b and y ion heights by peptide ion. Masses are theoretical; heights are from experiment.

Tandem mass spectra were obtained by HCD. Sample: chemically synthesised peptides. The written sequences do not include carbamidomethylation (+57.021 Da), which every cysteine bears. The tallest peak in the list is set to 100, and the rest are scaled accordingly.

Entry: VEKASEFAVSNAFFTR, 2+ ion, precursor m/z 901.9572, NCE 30
- 175.1190,13 (y1)
- 229.1183,19 (b2)
- 276.1666,7 (y2)
- 357.2133,16 (b3)
- 423.2350,15 (y3)
- 428.2504,59 (b4)
- 515.2824,12 (b5)
- 570.3035,17 (y4)
- 641.3406,10 (y5)
- 644.3250,27 (b6)
- 755.3835,23 (y6)
- 787.9017,96 (y14 2+)
- 791.3934,17 (b7)
- 842.4155,100 (y7)
- 852.4230,12 (y15 2+)
- 862.4305,18 (b8)
- 941.4839,67 (y8)
- 961.4989,13 (b9)
- 1012.5211,88 (y9)
- 1159.5895,83 (y10)
- 1288.6321,43 (y11)
- 1375.6641,90 (y12)
- 1446.7012,65 (y13)
- 1574.7961,7 (y14)

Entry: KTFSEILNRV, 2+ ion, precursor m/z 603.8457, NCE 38
- 118.0863,1 (y1)
- 230.1499,12 (b2)
- 274.1874,5 (y2)
- 377.2183,3 (b3)
- 388.2303,13 (y3)
- 464.2504,1 (b4)
- 467.2556,2 (b8 2+)
- 501.3144,27 (y4)
- 545.3062,4 (b9 2+)
- 593.2930,3 (b5)
- 614.3984,42 (y5)
- 706.3770,2 (b6)
- 743.4410,25 (y6)
- 819.4611,1 (b7)
- 830.4730,70 (y7)
- 933.5040,1 (b8)
- 977.5414,100 (y8)
- 1078.5891,85 (y9)

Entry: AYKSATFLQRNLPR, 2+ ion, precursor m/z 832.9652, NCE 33
- 175.1190,100 (y1)
- 235.1077,16 (b2)
- 272.1717,82 (y2)
- 363.2027,16 (b3)
- 385.2558,17 (y3)
- 450.2347,35 (b4)
- 499.2987,33 (y4)
- 521.2719,12 (b5)
- 522.3091,12 (y8 2+)
- 572.8329,11 (y9 2+)
- 608.3515,18 (y10 2+)
- 622.3195,13 (b6)
- 651.8675,12 (y11 2+)
- 697.3830,12 (b12 2+)
- 715.9150,47 (y12 2+)
- 783.4584,12 (y6)
- 797.4467,18 (y13 2+)
- 882.4720,17 (b8)
- 1166.6317,9 (b10)
- 1393.7587,20 (b12)

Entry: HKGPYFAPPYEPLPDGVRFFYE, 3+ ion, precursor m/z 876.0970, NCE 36
- 148.0604,6 (y1)
- 266.1612,14 (b2)
- 311.1237,9 (y2)
- 323.1826,2 (b3)
- 401.2057,3 (b7 2+)
- 449.7321,16 (b8 2+)
- 459.2294,12 (y7 2+)
- 498.2585,9 (b9 2+)
- 565.2693,15 (y9 2+)
- 579.7902,6 (b10 2+)
- 583.2987,2 (b5)
- 644.3115,7 (b11 2+)
- 692.8379,3 (b12 2+)
- 730.3671,8 (b6)
- 761.3617,7 (y5)
- 801.4042,45 (b7)
- 860.4301,2 (y6)
- 898.4570,10 (b8)
- 913.4434,6 (y15 2+)
- 917.4516,97 (y7)
- 1022.4962,3 (y17 2+)
- 1032.4785,30 (y8)
- 1129.5312,100 (y9)
- 1158.5731,5 (b10)
- 1158.5836,5 (b20 2+)
- 1242.6154,5 (y10)
- 1287.6157,14 (b11)
- 1339.6681,39 (y11)
- 1468.7107,3 (y12)
- 1497.7526,2 (b13)
- 1631.7740,3 (y13)
- 1728.8268,4 (y14)

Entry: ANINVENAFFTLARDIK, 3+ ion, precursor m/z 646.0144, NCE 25
- 147.1128,2 (y1)
- 186.0873,36 (b2)
- 260.1969,9 (y2)
- 299.1714,9 (b3)
- 408.7505,1 (y7 2+)
- 413.2143,4 (b4)
- 512.2827,4 (b5)
- 531.3250,1 (y4)
- 555.8190,1 (y9 2+)
- 591.3375,2 (y10 2+)
- 602.3621,1 (y5)
- 641.3253,1 (b6)
- 648.3589,12 (y11 2+)
- 712.8802,48 (y12 2+)
- 715.4461,1 (y6)
- 762.4145,39 (y13 2+)
- 816.4938,1 (y7)
- 819.4359,100 (y14 2+)
- 826.4053,1 (b8)
- 838.9232,1 (b15 2+)
- 875.9780,48 (y15 2+)
- 932.9995,2 (y16 2+)
- 963.5622,1 (y8)
- 1110.6306,1 (y9)
- 1424.7533,1 (y12)

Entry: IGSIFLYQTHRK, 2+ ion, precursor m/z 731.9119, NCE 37
- 147.1128,28 (y1)
- 171.1128,37 (b2)
- 258.1448,68 (b3)
- 303.2139,15 (y2)
- 371.2289,6 (b4)
- 416.7249,6 (y6 2+)
- 440.2728,17 (y3)
- 473.2669,12 (y7 2+)
- 541.3205,26 (y4)
- 546.8011,12 (y8 2+)
- 669.3791,42 (y5)
- 675.3699,6 (y11 2+)
- 832.4424,100 (y6)
- 945.5265,71 (y7)
- 1092.5948,90 (y8)
- 1205.6790,7 (y9)
- 1292.7109,5 (y10)
- 1349.7324,13 (y11)

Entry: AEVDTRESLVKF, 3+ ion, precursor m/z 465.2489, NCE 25
- 166.0863,4 (y1)
- 197.1284,1 (y3 2+)
- 201.0870,37 (b2)
- 253.6705,1 (y4 2+)
- 294.1812,12 (y2)
- 297.1865,1 (y5 2+)
- 300.1554,2 (b3)
- 336.6692,1 (b6 2+)
- 393.2496,2 (y3)
- 415.1823,1 (b4)
- 439.7584,1 (y7 2+)
- 444.7065,1 (b8 2+)
- 490.2822,25 (y8 2+)
- 501.2485,1 (b9 2+)
- 506.3337,1 (y4)
- 547.7957,30 (y9 2+)
- 593.3657,1 (y5)
- 597.3299,100 (y10 2+)
- 614.8303,1 (b11 2+)
- 661.8512,18 (y11 2+)
- 672.3311,1 (b6)
- 722.4083,1 (y6)
- 888.4058,1 (b8)
- 979.5571,1 (y8)
- 1001.4898,1 (b9)
- 1094.5841,1 (y9)
- 1100.5582,1 (b10)

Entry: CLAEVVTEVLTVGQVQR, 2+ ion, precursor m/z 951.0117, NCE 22
- 175.1190,4 (y1)
- 274.1220,6 (b2)
- 303.1775,8 (y2)
- 345.1591,4 (b3)
- 402.2459,11 (y3)
- 474.2017,13 (b4)
- 530.3045,17 (y4)
- 573.2701,21 (b5)
- 587.3260,100 (y5)
- 672.3385,21 (b6)
- 686.3944,18 (y6)
- 787.4421,47 (y7)
- 900.5261,35 (y8)
- 902.4288,14 (b8)
- 999.5945,23 (y9)
- 1001.4972,28 (b9)
- 1114.5813,24 (b10)
- 1128.6372,11 (y10)
- 1215.6289,9 (b11)
- 1229.6848,34 (y11)
- 1314.6974,4 (b12)
- 1328.7533,28 (y12)
- 1371.7189,6 (b13)
- 1427.8217,11 (y13)
- 1556.8643,3 (y14)
- 1598.8458,3 (b15)
- 1627.9014,3 (y15)

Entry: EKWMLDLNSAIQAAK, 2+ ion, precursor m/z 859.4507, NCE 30
- 147.1128,26 (y1)
- 218.1499,19 (y2)
- 258.1448,34 (b2)
- 289.1870,26 (y3)
- 417.2456,33 (y4)
- 444.2242,69 (b3)
- 530.3297,18 (y5)
- 575.2646,30 (b4)
- 601.3668,15 (y6)
- 688.3988,26 (y7)
- 715.3608,3 (b12 2+)
- 730.8820,5 (y13 2+)
- 794.9294,7 (y14 2+)
- 802.4418,44 (y8)
- 915.5258,49 (y9)
- 1030.5527,100 (y10)
- 1143.6368,94 (y11)
- 1274.6772,72 (y12)
- 1301.6559,6 (b11)
- 1460.7566,60 (y13)
- 1571.7887,5 (b14)

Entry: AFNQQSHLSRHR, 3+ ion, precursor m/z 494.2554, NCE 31
- 175.1190,7 (y1)
- 219.1128,9 (b2)
- 312.1779,1 (y2)
- 333.1557,1 (b3)
- 403.2306,2 (y6 2+)
- 446.7466,12 (y7 2+)
- 510.7759,19 (y8 2+)
- 574.8052,28 (y9 2+)
- 585.2941,1 (b10 2+)
- 631.8267,100 (y10 2+)
- 705.3609,9 (y11 2+)